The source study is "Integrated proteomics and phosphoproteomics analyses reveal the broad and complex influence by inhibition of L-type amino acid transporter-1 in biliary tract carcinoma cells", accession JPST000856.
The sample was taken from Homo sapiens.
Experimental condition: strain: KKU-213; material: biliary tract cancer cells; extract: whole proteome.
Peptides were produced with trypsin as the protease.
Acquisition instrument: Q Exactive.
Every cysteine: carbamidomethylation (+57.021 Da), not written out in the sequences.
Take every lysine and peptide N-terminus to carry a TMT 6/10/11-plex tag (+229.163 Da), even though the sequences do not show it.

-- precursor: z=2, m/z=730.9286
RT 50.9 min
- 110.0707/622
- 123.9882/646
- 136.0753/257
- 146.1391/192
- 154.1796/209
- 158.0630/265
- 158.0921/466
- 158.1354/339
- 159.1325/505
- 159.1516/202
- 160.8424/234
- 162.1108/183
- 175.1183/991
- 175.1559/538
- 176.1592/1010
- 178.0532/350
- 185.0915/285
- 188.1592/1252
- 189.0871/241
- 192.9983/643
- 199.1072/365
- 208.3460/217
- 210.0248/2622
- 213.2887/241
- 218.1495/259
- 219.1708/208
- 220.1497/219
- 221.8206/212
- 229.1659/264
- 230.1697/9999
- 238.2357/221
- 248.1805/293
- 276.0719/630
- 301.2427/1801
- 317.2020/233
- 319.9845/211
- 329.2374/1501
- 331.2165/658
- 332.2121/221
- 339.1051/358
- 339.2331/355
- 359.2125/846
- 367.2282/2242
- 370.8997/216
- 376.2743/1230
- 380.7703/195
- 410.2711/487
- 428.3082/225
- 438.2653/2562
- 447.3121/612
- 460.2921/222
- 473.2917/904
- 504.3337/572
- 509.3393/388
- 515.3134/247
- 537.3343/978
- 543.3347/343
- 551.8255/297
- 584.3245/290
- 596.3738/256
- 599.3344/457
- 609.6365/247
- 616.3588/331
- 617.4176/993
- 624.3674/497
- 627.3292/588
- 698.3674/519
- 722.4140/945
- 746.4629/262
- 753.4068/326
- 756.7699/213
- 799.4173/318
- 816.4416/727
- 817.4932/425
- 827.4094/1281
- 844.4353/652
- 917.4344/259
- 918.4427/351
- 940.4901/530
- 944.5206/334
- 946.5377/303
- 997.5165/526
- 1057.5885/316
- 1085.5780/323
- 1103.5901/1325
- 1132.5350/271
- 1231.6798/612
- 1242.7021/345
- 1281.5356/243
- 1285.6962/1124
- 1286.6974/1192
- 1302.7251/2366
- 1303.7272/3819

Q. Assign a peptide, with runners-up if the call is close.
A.
1) EREAELGAK | 99%

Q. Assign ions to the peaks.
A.
| m/z | ion |
|---|---|
| 376.2743 | y(1) |
| 447.3121 | y(2) |
| 504.3337 | y(3) |
| 617.4176 | y(4) |
| 746.4629 | y(5) |
| 817.4932 | y(6) |
| 946.5377 | y(7) |
| 551.8255 | y(8)++ |
| 359.2125 | b(1) |
| 515.3134 | b(2) |
| 844.4353 | b(5) |
| 1085.5780 | b(8) |
| 627.3292 | b(3)-NH3 |
| 698.3674 | b(4)-NH3 |
| 827.4094 | b(5)-NH3 |
| 940.4901 | b(6)-NH3 |
| 997.5165 | b(7)-NH3 |
| 331.2165 | a(1) |
| 616.3588 | a(3) |
| 816.4416 | a(5) |
| 1057.5885 | a(8) |
| 722.4140 | prec-NH3++ |
| 230.1697 | whole tag |

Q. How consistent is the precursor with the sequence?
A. We calculate m/z 730.9273, so the error is +1.8 ppm.